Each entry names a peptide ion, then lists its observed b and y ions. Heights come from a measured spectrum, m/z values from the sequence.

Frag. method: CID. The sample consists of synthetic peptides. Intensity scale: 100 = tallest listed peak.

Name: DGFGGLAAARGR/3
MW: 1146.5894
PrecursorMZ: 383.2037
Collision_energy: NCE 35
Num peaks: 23
173.056 3 b2
175.119 1 y1
194.624 1 y3(2+)
230.143 1 y4(2+)
232.140 1 y2
265.662 2 y5(2+)
301.180 7 y6(2+)
320.124 10 b3
357.722 5 y7(2+)
377.146 7 b4
386.233 2 y8(2+)
388.242 1 y3
414.744 100 y9(2+)
434.167 1 b5
458.735 1 b10(2+)
487.246 1 b11(2+)
488.278 14 y10(2+)
516.789 2 y11(2+)
530.316 1 y5
547.251 1 b6
601.353 1 y6
618.288 1 b7
689.325 1 b8

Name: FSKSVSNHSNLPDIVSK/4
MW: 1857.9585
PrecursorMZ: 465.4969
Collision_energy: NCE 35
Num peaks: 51
147.113 1 y1
167.110 1 y3(2+)
182.105 1 b3(2+)
223.652 6 y4(2+)
225.621 1 b4(2+)
234.145 5 y2
235.108 2 b2
275.155 1 b5(2+)
281.166 1 y5(2+)
296.484 1 b8(3+)
318.671 1 b6(2+)
325.495 1 b9(3+)
329.692 100 y6(2+)
333.213 34 y3
363.509 8 b10(3+)
370.536 1 y10(3+)
375.693 1 b7(2+)
386.234 7 y7(2+)
401.204 14 b11(3+)
433.554 2 b12(3+)
437.561 3 y12(3+)
443.256 1 y8(2+)
444.222 2 b8(2+)
446.297 20 y4
450.235 3 b4
470.584 1 y13(3+)
471.897 2 b13(3+)
486.772 1 y9(2+)
487.738 1 b9(2+)
509.591 3 b14(3+)
542.293 3 y15(3+)
542.614 3 b15(3+)
544.760 86 b10(2+)
549.303 4 b5
555.301 1 y10(2+)
561.324 29 y5
571.304 5 y16(3+)
571.625 5 b16(3+)
601.302 89 b11(2+)
612.323 2 y11(2+)
636.335 1 b6
649.828 1 b12(2+)
655.839 3 y12(2+)
658.377 70 y6
705.373 1 y13(2+)
707.341 58 b13(2+)
748.889 1 y14(2+)
750.378 1 b7
763.884 7 b14(2+)
771.461 1 y7
887.437 1 b8

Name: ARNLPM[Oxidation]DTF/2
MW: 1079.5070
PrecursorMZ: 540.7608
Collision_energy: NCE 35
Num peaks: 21
166.086 4 y1
228.140 2 b4(2+)
228.146 2 b2
267.134 5 y2
276.666 1 b5(2+)
342.188 1 b3
350.184 1 b6(2+)
382.161 3 y3
407.697 1 b7(2+)
455.272 53 b4
458.221 100 b8(2+)
505.242 1 y8(2+)
529.196 1 y4
552.325 2 b5
626.249 48 y5
699.361 14 b6
739.333 1 y6
814.388 9 b7
853.376 2 y7
915.435 14 b8
1009.477 1 y8

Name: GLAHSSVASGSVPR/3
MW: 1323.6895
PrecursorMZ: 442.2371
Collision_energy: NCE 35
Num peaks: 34
136.589 1 y2(2+)
171.113 1 b2
175.119 1 y1
186.124 1 y3(2+)
233.624 1 b5(2+)
242.150 1 b3
272.172 17 y2
371.240 10 y3
379.209 3 b4
386.719 1 y8(2+)
405.709 27 b9(2+)
430.235 100 y9(2+)
434.220 2 b10(2+)
458.272 22 y4
466.241 1 b5
473.751 1 y10(2+)
477.736 10 b11(2+)
515.294 24 y5
527.270 5 b12(2+)
542.281 1 y11(2+)
553.273 2 b6
575.796 1 b13(2+)
577.799 1 y12(2+)
602.326 15 y6
634.341 4 y13(2+)
652.341 19 b7
673.363 2 y7
723.378 18 b8
772.431 1 y8
810.410 3 b9
867.432 1 b10
946.495 1 y10
954.464 1 b11
1053.532 1 b12

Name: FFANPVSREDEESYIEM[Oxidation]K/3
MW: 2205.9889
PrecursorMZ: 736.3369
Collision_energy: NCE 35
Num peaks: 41
212.099 1 y3(2+)
294.148 3 y2
295.144 14 b2
350.173 1 y5(2+)
366.181 7 b3
393.689 1 y6(2+)
423.191 5 y3
458.210 1 y7(2+)
460.243 1 b8(2+)
480.224 9 b4
522.731 1 y8(2+)
536.275 8 y4
577.277 3 b5
580.245 1 y9(2+)
582.278 5 b10(2+)
646.799 4 b11(2+)
676.345 3 b6
699.338 6 y5
711.320 11 b12(2+)
722.817 8 y11(2+)
754.836 2 b13(2+)
763.377 1 b7
766.333 6 y12(2+)
786.370 11 y6
836.368 6 b14(2+)
864.393 62 y14(2+)
892.910 3 b15(2+)
915.413 5 y7
919.478 2 b8
921.415 32 y15(2+)
956.933 100 y16(2+)
957.431 100 b16(2+)
1030.468 6 y17(2+)
1030.949 6 b17(2+)
1044.455 4 y8
1048.521 1 b9
1159.482 2 y9
1163.548 1 b10
1288.525 1 y10
1292.591 1 b11
1421.633 1 b12

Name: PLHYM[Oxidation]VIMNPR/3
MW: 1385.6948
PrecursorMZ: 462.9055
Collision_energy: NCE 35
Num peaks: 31
174.605 1 b3(2+)
175.119 3 y1
193.611 1 y3(2+)
211.144 1 b2
256.137 2 b4(2+)
259.131 4 y4(2+)
272.172 12 y2
315.673 10 y5(2+)
329.655 22 b5(2+)
348.203 7 b3
365.207 28 y6(2+)
379.189 37 b6(2+)
386.215 33 y3
435.731 26 b7(2+)
438.725 9 y7(2+)
501.251 7 b8(2+)
511.266 5 b4
517.255 100 y4
520.257 9 y8(2+)
558.272 3 b9(2+)
588.786 2 y9(2+)
606.799 2 b10(2+)
630.339 25 y5
645.328 6 y10(2+)
658.302 10 b5
729.408 9 y6
757.370 32 b6
870.454 5 b7
876.443 1 y7
1001.495 1 b8
1039.506 1 y8

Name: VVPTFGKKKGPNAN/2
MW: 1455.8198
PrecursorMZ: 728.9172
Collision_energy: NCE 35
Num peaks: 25
397.245 1 b4
415.194 1 y4
429.266 1 b8(2+)
457.264 1 y9(2+)
472.215 2 y5
521.824 1 b10(2+)
530.799 5 y10(2+)
544.313 1 b5
581.322 1 y11(2+)
600.310 4 y6
601.334 1 b6
627.372 1 b12(2+)
629.849 100 y12(2+)
662.890 9 b13(2+)
679.383 3 y13(2+)
856.500 1 y8
857.524 2 b8
913.521 4 y9
985.619 3 b9
1042.641 1 b10
1060.590 1 y10
1139.693 1 b11
1161.637 1 y11
1258.690 5 y12
1357.759 1 y13